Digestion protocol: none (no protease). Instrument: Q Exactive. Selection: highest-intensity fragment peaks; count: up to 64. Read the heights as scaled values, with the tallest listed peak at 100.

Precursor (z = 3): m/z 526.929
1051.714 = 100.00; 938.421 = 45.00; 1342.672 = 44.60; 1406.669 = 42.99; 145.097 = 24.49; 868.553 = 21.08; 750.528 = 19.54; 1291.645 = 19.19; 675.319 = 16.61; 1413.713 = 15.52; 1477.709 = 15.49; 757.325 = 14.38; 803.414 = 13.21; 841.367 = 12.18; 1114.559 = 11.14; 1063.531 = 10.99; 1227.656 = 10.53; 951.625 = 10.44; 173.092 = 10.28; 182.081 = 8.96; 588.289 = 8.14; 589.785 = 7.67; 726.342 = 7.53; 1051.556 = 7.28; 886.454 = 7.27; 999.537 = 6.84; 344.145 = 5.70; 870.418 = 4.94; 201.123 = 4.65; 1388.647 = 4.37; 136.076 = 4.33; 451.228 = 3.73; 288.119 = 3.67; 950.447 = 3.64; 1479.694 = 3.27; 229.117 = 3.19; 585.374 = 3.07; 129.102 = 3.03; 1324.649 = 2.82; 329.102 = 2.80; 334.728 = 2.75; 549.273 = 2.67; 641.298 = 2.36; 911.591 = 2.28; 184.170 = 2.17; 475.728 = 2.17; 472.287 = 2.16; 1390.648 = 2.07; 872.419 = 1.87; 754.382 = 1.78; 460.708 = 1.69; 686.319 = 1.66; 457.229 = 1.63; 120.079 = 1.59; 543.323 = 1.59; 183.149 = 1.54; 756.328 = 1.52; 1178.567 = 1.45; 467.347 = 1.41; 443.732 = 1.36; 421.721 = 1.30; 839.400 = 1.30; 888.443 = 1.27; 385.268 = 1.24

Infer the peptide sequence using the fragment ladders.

The precursor at m/z 526.929, charge 3+, has a neutral mass of 1577.765 Da.

y series, C-terminal residue first, counted from water plus a proton (19.018):
y 451.228: +432.210 = a gap (residues unknown)
y 588.289: +137.061 = H
y 675.319: +87.030 = S
y 803.414: +128.095 = K
y 950.447: +147.033 = M(+15.99)
y 1063.531: +113.084 = L/I
y 1178.567: +115.036 = D
y 1291.645: +113.078 = L/I
y 1406.669: +115.024 = D
y 1477.709: +71.040 = A
Delta mass, final y ion to intact peptide (MH+): 101.06 = T

b series, N-terminal residue first, counted from a proton (1.007):
b2 173.092: +172.085 = a gap, perhaps A + T
b3 288.119: +115.027 = D

Together the steps give TADLDLM(+15.99)KSH[432.210 Da], with each open stretch written as its mass. I and L are not distinguished.

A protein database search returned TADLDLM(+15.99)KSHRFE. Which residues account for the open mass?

432.210 = RFE (calculated 432.212)
The peptide's calculated mass is 1577.751 Da.

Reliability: almost certain
Matched peaks: 120.079 (immonium F) | 145.097 (a2) | 173.092 (b2) | 288.119 (b3) | 344.145 (internal DLD) | 443.732 (y7-CH4SO++) | 451.228 (y3) | 457.229 (internal DLDL) | 475.728 (y7++) | 588.289 (y4) | 589.785 (y9++) | 675.319 (y5) | 803.414 (y6) | 886.454 (y7-CH4SO) | 950.447 (y7) | 999.537 (y8-CH4SO) | 1063.531 (y8) | 1114.559 (y9-CH4SO) | 1178.567 (y9) | 1291.645 (y10) | 1342.672 (y11-CH4SO) | 1406.669 (y11) | 1413.713 (y12-CH4SO) | 1477.709 (y12)